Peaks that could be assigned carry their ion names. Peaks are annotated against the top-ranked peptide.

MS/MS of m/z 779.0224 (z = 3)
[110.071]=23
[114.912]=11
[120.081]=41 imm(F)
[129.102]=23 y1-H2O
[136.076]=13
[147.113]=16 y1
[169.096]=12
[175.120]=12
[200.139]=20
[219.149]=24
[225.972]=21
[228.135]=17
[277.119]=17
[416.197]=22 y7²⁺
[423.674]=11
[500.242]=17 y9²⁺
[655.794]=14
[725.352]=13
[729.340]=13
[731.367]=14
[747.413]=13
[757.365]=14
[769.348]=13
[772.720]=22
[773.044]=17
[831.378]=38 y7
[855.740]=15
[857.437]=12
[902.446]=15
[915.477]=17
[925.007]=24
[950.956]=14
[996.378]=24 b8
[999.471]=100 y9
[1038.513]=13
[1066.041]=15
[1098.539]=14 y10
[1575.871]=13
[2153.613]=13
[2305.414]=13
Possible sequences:
1. MMDEFEVNIQVPAPEQQSDK - 0.90
Modifications: none
Elemental formula: C99H155N25O36S2
Mass error: -2.3 ppm
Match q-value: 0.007
Precursor neutral mass: 2334.045 Da

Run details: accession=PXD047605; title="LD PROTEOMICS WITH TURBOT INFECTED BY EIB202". This one is from Scophthalmus maximus. Experimental condition: material: liver lipid droplets; time: 48 hours post-injection; treatment: PBS injection (control). Digestion enzyme: trypsin. The instrument was Q Exactive HF, and the fragmentation method was HCD.